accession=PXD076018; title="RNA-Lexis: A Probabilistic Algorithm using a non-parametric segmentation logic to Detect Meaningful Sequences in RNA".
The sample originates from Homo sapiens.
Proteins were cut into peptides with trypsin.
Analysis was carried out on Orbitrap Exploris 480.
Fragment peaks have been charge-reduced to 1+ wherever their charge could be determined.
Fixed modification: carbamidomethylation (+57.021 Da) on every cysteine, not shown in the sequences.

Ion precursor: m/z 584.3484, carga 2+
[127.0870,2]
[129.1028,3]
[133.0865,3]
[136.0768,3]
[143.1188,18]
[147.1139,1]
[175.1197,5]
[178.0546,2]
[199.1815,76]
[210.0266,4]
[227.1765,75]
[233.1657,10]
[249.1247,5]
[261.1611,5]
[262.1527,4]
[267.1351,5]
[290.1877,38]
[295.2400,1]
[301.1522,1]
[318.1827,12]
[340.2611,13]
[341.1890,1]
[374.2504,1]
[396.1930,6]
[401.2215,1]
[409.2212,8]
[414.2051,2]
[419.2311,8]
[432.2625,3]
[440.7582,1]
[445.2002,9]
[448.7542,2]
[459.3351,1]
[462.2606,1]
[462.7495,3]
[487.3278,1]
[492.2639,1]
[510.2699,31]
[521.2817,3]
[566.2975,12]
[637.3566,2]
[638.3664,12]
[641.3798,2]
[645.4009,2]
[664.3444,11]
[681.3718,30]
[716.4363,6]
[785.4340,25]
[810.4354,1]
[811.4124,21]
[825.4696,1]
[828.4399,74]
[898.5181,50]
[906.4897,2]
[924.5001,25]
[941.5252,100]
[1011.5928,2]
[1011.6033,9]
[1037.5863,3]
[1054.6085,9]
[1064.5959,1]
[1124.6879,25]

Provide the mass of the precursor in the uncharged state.
By the relation M = (m/z − 1.00728) × 2, M is 1166.682 Da.

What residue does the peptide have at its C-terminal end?
Residue: arginine (R).

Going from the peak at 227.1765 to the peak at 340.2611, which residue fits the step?
Delta = 113.0846; match: leucine or isoleucine (L/I) (residue mass 113.0841).

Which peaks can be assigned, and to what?
175.1197 (y1 +R), 262.1527 (y2 +S), 409.2212 (y3 +F), 510.2699 (y4 +T), 681.3718 (y5 +K[+43.0058]), 341.1890 (y5(2+)), 828.4399 (y6 +F), 941.5252 (y7 +L), 1054.6085 (y8 +L), 227.1765 (b2 +LL), 340.2611 (b3 +L), 487.3278 (b4 +F), 492.2639 (y4-18), 664.3444 (y5-17), 810.4354 (y6-18), 811.4124 (y6-17), 924.5001 (y7-17), 462.2606 (y7-18(2+)), 462.7495 (y7-17(2+)), 1037.5863 (y8-17), 199.1815 (a2), 459.3351 (a4), 233.1657 (internal LF-28), 249.1247 (internal TF), 261.1611 (internal LF), 432.2625 (internal LFK[+43.0058])

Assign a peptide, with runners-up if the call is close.
LLLFK[+43.0058]TFSR (probable, 90%)

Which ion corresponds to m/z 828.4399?
Ion y6 is the peak at m/z 828.4399: the last 6 residues (FKTFSR), charge 1+.